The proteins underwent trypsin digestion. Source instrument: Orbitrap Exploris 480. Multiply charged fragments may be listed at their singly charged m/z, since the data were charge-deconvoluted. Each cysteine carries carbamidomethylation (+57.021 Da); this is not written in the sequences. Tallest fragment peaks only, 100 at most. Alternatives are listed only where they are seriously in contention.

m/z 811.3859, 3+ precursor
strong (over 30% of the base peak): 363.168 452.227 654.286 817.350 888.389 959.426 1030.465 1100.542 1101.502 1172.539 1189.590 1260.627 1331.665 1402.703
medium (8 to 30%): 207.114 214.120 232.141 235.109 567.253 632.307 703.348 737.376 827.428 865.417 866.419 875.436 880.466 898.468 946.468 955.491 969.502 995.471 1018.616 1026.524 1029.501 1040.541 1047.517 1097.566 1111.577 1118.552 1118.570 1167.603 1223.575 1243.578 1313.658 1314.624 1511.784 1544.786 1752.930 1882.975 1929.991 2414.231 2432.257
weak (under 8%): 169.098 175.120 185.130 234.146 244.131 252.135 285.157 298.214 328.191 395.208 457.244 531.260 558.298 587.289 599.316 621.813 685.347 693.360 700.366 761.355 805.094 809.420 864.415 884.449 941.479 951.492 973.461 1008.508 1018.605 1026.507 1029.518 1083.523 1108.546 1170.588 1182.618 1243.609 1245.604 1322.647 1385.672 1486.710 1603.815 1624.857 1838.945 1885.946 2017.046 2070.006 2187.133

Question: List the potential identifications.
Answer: YAQPATATAATAAAAAAAAYSDGYGR 99%

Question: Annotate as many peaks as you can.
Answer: y1 175.120, y2 232.141, y3 395.208, y4 452.227, y5 567.253, y6 654.286, y7 817.350, y8 888.389, y9 959.426, y10 1030.465, y11 1101.502, y12 1172.539, y13 1243.578, y14 1314.624, y16 1486.710, y19++ 865.417, y23 2070.006, b2 235.109, b3 363.168, b5 531.260, b6 632.307, b7 703.348, b9 875.436, b10 946.468, b11 1047.517, b12 1118.552, b13 1189.590, b14 1260.627, b15 1331.665, b16 1402.703, b18 1544.786, y23-H2O++ 1026.507, b11-H2O 1029.501, b12-H2O 1100.542, b14-NH3 1243.609, b15-H2O 1313.658, b16-NH3 1385.672, a2 207.114, internal-PA 169.098, internal-AAA 214.120, internal-ATA 244.131, internal-AAAA 285.157

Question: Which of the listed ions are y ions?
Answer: y1, y2, y3, y4, y5, y6, y7, y8, y9, y10, y11, y12, y13, y14, y16, y19 and y23.